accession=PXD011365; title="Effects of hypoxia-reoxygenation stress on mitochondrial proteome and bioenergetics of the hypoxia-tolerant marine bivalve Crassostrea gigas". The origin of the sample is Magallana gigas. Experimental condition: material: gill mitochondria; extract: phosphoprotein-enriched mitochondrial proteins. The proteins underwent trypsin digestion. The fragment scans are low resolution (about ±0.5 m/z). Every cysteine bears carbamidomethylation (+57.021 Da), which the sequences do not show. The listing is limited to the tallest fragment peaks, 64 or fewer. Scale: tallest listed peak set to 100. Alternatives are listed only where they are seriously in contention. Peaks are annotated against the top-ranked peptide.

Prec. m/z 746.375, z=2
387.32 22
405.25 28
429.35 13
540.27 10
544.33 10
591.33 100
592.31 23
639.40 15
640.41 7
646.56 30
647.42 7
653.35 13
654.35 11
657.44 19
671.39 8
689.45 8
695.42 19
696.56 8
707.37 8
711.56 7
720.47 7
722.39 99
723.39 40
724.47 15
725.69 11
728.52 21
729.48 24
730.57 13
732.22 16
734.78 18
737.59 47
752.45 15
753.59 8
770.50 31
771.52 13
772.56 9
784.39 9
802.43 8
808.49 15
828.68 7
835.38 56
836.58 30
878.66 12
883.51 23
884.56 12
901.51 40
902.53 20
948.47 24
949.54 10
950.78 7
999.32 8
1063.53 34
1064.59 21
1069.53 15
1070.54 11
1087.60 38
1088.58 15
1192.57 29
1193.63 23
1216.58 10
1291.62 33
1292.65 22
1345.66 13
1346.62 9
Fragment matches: none
Best candidate: unidentified
Neutral mass: 1490.735 Da